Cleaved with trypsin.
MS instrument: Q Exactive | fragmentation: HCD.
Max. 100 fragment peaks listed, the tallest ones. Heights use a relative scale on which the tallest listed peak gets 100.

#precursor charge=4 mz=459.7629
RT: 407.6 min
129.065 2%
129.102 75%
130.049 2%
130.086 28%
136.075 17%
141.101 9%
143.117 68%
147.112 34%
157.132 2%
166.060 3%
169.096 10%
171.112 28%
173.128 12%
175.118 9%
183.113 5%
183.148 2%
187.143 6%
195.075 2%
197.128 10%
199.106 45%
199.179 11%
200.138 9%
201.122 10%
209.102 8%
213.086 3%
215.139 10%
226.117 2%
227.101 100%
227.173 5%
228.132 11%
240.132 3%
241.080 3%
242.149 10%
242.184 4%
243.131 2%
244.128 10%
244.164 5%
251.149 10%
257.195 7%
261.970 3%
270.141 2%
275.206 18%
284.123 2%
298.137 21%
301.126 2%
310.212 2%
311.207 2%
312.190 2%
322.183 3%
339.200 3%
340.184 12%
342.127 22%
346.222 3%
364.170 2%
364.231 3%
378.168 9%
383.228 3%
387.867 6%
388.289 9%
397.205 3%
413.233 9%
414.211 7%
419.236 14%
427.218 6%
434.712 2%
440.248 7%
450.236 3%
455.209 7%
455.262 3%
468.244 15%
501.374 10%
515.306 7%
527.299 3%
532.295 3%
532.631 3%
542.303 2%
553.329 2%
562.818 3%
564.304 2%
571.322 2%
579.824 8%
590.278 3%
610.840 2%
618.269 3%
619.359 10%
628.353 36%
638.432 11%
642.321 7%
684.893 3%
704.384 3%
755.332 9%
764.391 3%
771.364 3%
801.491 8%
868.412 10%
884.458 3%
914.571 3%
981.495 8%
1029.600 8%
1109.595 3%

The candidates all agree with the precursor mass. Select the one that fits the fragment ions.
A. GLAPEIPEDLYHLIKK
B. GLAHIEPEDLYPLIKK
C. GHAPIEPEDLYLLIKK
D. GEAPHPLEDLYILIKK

GLAPEIPEDLYHLIKK, listed as A.

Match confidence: 99%
Peak labels:
mz,ion
129.102,y1-H2O
130.086,y1-NH3
136.075,imm. Y
143.117,a2
147.112,y1
171.112,b2
242.149,b3
257.195,y2-H2O
275.206,y2
298.137,int. APE
311.207,y5-NH3++
339.200,b4
340.184,int. PEI
342.127,int. PED
364.231,int. HLI
388.289,y3
414.211,int. LYH
419.236,y10+++
440.248,a5
450.236,b5-H2O
455.209,int. IPED
455.262,parent-H2O++++
468.244,b5
501.374,y4
515.306,y8++
532.295,y13+++
532.631,y13+++ 13C
579.824,y9++
618.269,int. PEDLY
628.353,y10++
638.432,y5
684.893,y11++
755.332,int. PEDLYH
801.491,y6
914.571,y7
1029.600,y8